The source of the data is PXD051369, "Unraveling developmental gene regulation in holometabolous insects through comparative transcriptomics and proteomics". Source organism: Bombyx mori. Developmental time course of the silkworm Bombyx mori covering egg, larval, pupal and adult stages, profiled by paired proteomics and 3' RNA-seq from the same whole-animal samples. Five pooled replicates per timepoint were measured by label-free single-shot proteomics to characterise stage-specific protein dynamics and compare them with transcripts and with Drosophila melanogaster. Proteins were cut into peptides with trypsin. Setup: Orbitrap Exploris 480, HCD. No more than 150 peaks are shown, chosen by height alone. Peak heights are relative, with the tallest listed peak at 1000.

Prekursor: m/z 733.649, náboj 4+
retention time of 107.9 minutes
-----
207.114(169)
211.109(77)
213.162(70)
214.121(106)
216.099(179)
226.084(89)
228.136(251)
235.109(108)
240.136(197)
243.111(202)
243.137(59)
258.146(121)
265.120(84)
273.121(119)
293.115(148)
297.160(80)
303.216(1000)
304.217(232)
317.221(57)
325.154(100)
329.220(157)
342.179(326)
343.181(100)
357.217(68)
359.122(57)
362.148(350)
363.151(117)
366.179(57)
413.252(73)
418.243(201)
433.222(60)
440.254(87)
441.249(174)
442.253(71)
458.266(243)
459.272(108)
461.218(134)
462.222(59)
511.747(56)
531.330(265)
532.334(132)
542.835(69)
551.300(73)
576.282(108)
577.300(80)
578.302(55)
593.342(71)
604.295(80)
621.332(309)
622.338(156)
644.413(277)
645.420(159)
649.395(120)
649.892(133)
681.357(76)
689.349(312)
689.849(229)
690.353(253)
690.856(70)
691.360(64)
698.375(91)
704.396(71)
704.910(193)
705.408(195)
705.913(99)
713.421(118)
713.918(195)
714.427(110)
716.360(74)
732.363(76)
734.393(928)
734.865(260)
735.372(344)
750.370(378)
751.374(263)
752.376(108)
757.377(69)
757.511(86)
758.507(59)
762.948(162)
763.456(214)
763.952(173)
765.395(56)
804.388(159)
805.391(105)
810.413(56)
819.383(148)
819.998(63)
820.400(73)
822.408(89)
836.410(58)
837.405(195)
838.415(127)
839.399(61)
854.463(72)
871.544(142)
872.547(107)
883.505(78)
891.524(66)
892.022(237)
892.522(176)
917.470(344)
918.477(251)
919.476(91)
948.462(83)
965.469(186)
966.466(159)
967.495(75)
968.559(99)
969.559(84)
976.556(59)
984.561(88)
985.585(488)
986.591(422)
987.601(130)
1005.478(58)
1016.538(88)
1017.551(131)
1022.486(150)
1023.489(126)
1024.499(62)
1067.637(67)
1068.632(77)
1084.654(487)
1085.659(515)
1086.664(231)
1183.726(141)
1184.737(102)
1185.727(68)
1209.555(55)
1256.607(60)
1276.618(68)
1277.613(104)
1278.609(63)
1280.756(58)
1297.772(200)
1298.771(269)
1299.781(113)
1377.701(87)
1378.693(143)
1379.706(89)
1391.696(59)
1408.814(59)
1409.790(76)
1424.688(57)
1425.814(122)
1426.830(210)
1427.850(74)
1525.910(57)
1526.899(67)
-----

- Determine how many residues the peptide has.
  A total of 26 residues.

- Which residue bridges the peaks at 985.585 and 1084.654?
  The peaks are 99.069 apart, matching valine (V) with residue mass 99.068.

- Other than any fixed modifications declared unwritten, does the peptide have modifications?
  Nope.

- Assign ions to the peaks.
  303.216 (y2); 418.243 (y3); 531.330 (y4); 644.413 (y5); 871.544 (y7); 985.585 (y8); 1084.654 (y9); 542.835 (y9++); 1183.726 (y10); 1297.772 (y11); 649.395 (y11++); 1425.814 (y12); 713.421 (y12++); 762.948 (y13++); 891.524 (y16++); 329.220 (b3); 458.266 (b4); 621.332 (b5); 750.370 (b6); 837.405 (b7); 965.469 (b8); 1022.486 (b9); 511.747 (b9++); 968.559 (y8-NH3); 1067.637 (y9-NH3); 1280.756 (y11-NH3); 1408.814 (y12-NH3); 704.910 (y12-NH3++); 440.254 (b4-H2O); 604.295 (b5-NH3); 213.162 (IV internal); 214.121 (NV internal); 216.099 (SQ internal); 228.136 (VQ internal); 240.136 (GSI-H2O internal); 243.111 (QN internal); 243.137 (LE internal); 258.146 (GSI internal); 265.120 (EY-CO internal); 273.121 (SQG internal); 293.115 (EY internal); 342.179 (VQN internal); 357.217 (IDK internal); 441.249 (VQNV internal); 304.217 (y2 isotope); 343.181 (VQN internal isotope); 442.253 (VQNV internal isotope); 459.272 (b4 isotope); 532.334 (y4 isotope); 622.338 (b5 isotope); 645.420 (y5 isotope); 649.892 (y11++ isotope); 705.408 (y12-NH3++ isotope); 705.913 (y12-NH3++ 2nd isotope); 713.918 (y12++ isotope); 714.427 (y12++ 2nd isotope); 751.374 (b6 isotope); 752.376 (b6 2nd isotope); 763.456 (y13++ isotope); 763.952 (y13++ 2nd isotope); 838.415 (b7 isotope); 872.547 (y7 isotope); 966.466 (b8 isotope); 969.559 (y8-NH3 isotope); 986.591 (y8 isotope); 987.601 (y8 2nd isotope); 1023.489 (b9 isotope); 1024.499 (b9 2nd isotope); 1068.632 (y9-NH3 isotope); 1085.659 (y9 isotope); 1086.664 (y9 2nd isotope); 1184.737 (y10 isotope); 1298.771 (y11 isotope); 1299.781 (y11 2nd isotope); 1426.830 (y12 isotope)

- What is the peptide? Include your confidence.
  KSLEYESQGQGSIVQNVVNNLIIDKR
Probability: 0.99

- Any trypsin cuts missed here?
  It contains 2, located after K1 and K25.

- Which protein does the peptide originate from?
  Low molecular mass lipoprotein PBMHP-12 (P09335), residues 52 to 77; number of other genes with the same peptide: 1.